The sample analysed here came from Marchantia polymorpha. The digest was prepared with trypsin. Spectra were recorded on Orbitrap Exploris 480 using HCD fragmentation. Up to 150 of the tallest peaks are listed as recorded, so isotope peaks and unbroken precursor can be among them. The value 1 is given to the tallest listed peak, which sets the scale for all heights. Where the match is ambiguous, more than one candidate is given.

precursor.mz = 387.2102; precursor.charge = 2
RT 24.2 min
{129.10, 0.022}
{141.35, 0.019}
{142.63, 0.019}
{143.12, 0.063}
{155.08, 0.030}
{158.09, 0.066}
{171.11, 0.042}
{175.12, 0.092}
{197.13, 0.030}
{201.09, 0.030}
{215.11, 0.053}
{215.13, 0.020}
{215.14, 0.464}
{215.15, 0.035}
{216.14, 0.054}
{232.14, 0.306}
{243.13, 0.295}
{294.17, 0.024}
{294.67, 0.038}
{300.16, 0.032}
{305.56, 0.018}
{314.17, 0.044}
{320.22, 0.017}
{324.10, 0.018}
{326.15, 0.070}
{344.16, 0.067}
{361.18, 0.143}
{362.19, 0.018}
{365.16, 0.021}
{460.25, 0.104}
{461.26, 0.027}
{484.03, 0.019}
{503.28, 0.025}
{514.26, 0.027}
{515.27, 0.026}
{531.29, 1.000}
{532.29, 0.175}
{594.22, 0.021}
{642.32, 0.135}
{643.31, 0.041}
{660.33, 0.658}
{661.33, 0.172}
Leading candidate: IEAVEGR (0.95)
Modifications: none; Theoretical neutral mass: 772.4079 Da; Explained intensity: 89%; Bonds covered: 6 of 6; Neutral mass: 772.406 Da; Stretches of unproven order: none
Peaks accounted for: [(143.12, "AV-28 internal"), (158.09, "y1-17"), (171.11, "AV internal"), (175.12, "y1"), (201.09, "EA internal"), (215.11, "y2-17"), (215.14, "a2"), (216.14, "a2 iso1"), (232.14, "y2"), (243.13, "b2"), (300.16, "EAV internal"), (314.17, "b3"), (344.16, "y3-17"), (361.18, "y3"), (362.19, "y3 iso1"), (460.25, "y4"), (461.26, "y4 iso1"), (514.26, "y5-17"), (531.29, "y5"), (532.29, "y5 iso1"), (642.32, "y6-18"), (660.33, "y6"), (661.33, "y6 iso1")]